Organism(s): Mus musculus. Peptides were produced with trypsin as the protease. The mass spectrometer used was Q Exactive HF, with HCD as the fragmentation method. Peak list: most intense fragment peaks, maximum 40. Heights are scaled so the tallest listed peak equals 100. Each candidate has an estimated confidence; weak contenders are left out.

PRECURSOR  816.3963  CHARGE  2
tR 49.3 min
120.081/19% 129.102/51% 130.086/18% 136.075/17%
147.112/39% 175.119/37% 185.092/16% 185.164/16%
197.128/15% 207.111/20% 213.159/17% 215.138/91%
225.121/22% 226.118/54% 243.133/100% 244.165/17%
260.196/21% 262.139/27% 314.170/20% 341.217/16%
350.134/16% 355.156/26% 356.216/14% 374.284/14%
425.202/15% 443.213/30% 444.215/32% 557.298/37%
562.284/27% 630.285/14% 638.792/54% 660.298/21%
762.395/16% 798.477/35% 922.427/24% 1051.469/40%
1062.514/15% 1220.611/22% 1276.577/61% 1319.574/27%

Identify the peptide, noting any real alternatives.
ELLPQEC[Carbamidomethyl]SINSVDK (confidence 99%)

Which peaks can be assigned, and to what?
243.133 (b_2); 215.138 (a_2); 1276.577 (y_11); 638.792 (y_11²⁺); 226.118 (int. PQ); 129.102 (y_1-H2O); 1051.469 (y_9); 147.112 (y_1); 562.284 (y_5); 262.139 (y_2); 922.427 (y_8); 225.121 (b_2-H2O); 130.086 (y_1-NH3); 762.395 (y_7); 356.216 (b_3); 630.285 (y_11-NH3²⁺)

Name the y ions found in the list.
y1, y2, y5, y7, y8, y9 and y11.

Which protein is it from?
tRNA (cytidine(32)/guanosine(34)-2'-O)-methyltransferase (Ftsj1, Q8CBC7), residues 289 to 302.